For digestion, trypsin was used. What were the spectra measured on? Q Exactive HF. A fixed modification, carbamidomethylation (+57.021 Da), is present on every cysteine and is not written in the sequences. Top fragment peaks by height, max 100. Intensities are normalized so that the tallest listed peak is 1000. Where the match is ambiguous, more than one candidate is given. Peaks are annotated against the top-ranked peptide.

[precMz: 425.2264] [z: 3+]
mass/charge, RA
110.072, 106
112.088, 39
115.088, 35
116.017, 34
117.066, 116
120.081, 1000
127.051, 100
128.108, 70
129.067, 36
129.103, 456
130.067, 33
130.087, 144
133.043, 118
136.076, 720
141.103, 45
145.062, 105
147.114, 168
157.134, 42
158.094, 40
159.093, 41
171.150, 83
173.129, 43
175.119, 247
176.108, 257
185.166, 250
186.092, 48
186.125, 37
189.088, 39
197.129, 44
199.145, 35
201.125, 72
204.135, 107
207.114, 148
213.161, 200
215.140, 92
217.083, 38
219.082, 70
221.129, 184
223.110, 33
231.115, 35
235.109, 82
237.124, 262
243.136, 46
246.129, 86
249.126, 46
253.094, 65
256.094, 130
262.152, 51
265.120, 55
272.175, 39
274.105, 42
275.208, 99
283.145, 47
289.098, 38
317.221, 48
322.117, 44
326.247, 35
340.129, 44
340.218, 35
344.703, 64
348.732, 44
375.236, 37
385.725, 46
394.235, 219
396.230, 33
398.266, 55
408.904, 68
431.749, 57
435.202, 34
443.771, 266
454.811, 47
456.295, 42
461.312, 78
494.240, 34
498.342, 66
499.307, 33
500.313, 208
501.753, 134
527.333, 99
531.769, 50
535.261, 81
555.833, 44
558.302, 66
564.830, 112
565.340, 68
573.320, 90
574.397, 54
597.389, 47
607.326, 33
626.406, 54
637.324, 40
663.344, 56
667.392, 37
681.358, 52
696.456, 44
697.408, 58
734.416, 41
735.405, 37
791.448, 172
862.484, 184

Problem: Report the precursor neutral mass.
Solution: 1272.657 Da [(m/z − 1.00728) × 3].

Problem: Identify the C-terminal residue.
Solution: Residue: lysine (K).

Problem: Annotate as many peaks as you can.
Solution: 147.114 [y1 +K] | 275.208 [y2 +K] | 461.312 [y4 +SV] | 574.397 [y5 +L] | 734.416 [y6 +C] | 791.448 [y7 +G] | 396.230 [y7 2+] | 862.484 [y8 +A] | 431.749 [y8 2+] | 249.126 [b2 +FT] | 129.103 [y1-H2O] | 130.087 [y1-NH3] | 231.115 [b2-H2O] | 221.129 [a2] | 289.098 [int AGC] | 120.081 [imm(F)] | 133.043 [imm(C(cam))] | 136.076 [imm(Y)]

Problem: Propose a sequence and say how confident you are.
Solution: FTYAGCLSVKK (0.99)

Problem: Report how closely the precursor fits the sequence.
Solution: Calculation gives m/z 425.2252, hence an error of +2.9 ppm.

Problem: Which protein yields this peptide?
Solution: CCN family member 1 (CCN1, O00622), residues 298 to 308.

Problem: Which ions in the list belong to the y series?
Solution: y1, y2, y4, y5, y6, y7 and y8.